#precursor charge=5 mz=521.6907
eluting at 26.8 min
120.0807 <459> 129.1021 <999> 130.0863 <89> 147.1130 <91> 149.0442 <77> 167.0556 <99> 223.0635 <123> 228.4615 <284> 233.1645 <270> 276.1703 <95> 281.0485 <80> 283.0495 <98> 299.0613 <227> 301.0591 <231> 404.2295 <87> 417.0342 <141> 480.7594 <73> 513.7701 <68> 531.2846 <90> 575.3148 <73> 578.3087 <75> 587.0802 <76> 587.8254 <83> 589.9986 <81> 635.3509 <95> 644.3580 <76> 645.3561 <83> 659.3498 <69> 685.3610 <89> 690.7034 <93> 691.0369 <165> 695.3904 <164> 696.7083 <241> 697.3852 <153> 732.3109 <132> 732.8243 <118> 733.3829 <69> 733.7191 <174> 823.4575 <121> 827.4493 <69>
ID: LFKQPSHLQTHLLTHQGTRPHK
Confidence: very likely
Lower-ranked matches: none in contention
Chemical formula: C117H186N38O30 | Theoretical neutral mass: 2603.4197 Da | Matched intensity: 51% | Taxon: Homo sapiens
Peak labels:
- 129.1021: y1-H2O
- 120.0807: immonium F
- 233.1645: a2
- 696.7083: y18^3+
- 695.3904: y6
- 823.4575: y7
- 635.3509: y16^3+
- 147.1130: y1
- 531.2846: y9^2+
- 130.0863: y1-NH3
- 404.2295: internal FKQ
- 587.8254: y10^2+
- 644.3580: y11^2+
- 480.7594: y8^2+
- 827.4493: y14^2+
- 659.3498: b11^2+

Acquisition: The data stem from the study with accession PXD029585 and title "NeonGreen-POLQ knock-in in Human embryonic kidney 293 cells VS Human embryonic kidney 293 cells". The sample is from Homo sapiens. Sample conditions: strain: HEK-293T; material: nuclear extract; extract: mNeonGreen-Trap immunoprecipitation. Peptides were produced with trypsin as the protease. The peptide ions were fragmented by HCD; the mass spectrometer was Orbitrap Exploris 480.